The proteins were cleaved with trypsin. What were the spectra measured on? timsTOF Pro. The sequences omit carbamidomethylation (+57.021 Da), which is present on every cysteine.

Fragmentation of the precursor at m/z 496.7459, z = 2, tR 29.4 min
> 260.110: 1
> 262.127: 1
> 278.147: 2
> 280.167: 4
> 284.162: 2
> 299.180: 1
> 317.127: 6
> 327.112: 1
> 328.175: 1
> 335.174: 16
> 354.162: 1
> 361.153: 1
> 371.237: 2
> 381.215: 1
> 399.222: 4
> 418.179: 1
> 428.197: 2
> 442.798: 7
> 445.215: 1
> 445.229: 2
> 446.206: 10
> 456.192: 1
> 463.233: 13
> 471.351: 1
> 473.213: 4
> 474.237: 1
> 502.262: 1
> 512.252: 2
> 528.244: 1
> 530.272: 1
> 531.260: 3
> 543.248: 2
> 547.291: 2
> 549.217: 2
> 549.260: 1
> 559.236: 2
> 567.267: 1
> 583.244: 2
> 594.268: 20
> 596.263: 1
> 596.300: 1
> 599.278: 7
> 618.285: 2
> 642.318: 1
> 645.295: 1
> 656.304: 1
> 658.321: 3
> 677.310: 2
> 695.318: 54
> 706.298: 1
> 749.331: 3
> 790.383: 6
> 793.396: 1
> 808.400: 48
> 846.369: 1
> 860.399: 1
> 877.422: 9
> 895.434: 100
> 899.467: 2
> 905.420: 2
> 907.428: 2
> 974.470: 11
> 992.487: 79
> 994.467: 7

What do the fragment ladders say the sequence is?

Precursor (2+) at m/z 496.7459: neutral mass 991.477 Da.

y series, reading in from the C-terminus, initial value water plus a proton (19.018):
y? 335.174: +316.156 = unidentified residues
y? 463.233: +128.059 = Q
y? 594.268: +131.035 = M
y? 695.318: +101.050 = T
y? 808.400: +113.082 = L/I
y? 895.434: +87.034 = S
Going from the last y ion to the whole peptide (MH+): 97.05 = P

With a proton (1.007) as the starting point, the b ladder from the N-terminus reads:
b? 399.222: +398.215 = unidentified residues
b? 658.321: +259.099 = a mass that would fit C(+57.02) + V, or M + Q
b? 846.369: +188.048 = a mass that would fit G + M
From the last b ion to the whole peptide (MH+ - H2O): 128.10 = K

That gives PSLTMQ[188.048 Da]K; these steps do not settle the rest. I and L are not distinguished.

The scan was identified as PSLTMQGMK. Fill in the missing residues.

188.048 = GM (calculated 188.062)
The whole peptide comes to 991.483 Da, against 991.477 measured.

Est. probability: 0.99
Annotated peaks:
280.167  b_3-H2O
317.127  internal-MQG
335.174  y_3
361.153  internal-TMQ
381.215  b_4-H2O
399.222  b_4
446.206  y_4-NH3
463.233  y_4
474.237  internal-LTMQ
512.252  b_5-H2O
594.268  y_5
658.321  b_6
677.310  y_6-H2O
695.318  y_6
790.383  y_7-H2O
808.400  y_7
846.369  b_8
877.422  y_8-H2O
895.434  y_8
992.487  p